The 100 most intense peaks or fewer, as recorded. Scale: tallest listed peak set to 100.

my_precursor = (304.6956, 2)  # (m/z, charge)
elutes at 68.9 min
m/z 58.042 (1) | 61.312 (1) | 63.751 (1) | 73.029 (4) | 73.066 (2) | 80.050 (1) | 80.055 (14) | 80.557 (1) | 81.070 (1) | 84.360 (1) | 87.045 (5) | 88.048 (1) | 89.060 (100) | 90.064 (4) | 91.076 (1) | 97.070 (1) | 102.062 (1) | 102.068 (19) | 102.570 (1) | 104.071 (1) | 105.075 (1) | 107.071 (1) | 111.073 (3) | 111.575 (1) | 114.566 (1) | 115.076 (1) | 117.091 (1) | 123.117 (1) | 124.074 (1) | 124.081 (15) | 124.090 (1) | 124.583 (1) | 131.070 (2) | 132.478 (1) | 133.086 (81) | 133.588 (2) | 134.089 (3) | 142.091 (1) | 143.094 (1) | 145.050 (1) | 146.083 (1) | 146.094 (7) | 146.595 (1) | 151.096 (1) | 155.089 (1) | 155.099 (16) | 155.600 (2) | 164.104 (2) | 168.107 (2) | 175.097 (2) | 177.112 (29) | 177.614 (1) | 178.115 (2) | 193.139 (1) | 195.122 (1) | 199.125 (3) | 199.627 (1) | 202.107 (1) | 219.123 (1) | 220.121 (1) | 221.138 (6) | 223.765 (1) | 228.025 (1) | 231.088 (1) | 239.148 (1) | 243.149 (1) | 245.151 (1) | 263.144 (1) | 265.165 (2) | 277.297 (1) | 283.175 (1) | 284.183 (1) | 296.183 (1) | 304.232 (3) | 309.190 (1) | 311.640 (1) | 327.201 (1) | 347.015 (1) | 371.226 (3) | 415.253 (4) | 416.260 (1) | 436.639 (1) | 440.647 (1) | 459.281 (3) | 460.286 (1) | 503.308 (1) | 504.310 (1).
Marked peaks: nothing assigned
Proposed peptide: no reliable match
Measured neutral mass: 607.377 Da

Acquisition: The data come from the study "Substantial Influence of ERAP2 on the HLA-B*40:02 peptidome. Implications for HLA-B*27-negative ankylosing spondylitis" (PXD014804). The sample is from Homo sapiens. The sample: strain: HMy2.C1R transfected with HLA-B*40:02; material: B lymphoblastoid cells; extract: HLA class I-bound peptides (W6/32 immunoaffinity, acid elution). Enzyme field: none; sample not digested. Acquisition: HCD on Q Exactive.